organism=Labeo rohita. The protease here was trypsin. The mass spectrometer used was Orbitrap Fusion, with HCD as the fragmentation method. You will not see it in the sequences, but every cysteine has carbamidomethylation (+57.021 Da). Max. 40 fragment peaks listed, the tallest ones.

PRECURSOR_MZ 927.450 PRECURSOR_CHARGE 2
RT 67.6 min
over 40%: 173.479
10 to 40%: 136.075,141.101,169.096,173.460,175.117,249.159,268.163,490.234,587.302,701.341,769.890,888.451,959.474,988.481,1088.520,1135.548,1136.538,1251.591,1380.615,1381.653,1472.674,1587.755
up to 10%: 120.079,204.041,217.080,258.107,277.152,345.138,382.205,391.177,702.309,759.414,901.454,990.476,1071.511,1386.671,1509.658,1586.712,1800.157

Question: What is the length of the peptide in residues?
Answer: Number of residues: 17.

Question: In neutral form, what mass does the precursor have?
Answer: The m/z less the proton mass (1.00728), all multiplied by 2, is 1852.885 Da.

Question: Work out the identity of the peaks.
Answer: [(120.08, "immonium F"), (136.08, "immonium Y"), (141.10, "a2"), (169.10, "b2"), (268.16, "b3"), (382.21, "b4"), (391.18, "y3"), (587.30, "y5"), (701.34, "y6"), (702.31, "b7-NH3"), (901.45, "y8"), (988.48, "y9"), (1135.55, "y10"), (1472.67, "y13"), (1586.71, "y14")]

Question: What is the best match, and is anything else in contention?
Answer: PAVNSSYFSSINPVDEK
P(correct): 0.99

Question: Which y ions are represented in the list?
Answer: y3, y5, y6, y8, y9, y10, y13 and y14.

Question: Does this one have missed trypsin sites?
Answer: Missed sites: 0.

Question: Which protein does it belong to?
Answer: Ester hydrolase C11orf54-like protein (ROHU_023316, A0A498N1E7), residues 107 to 123 (not unique: other genes encoding it, 1).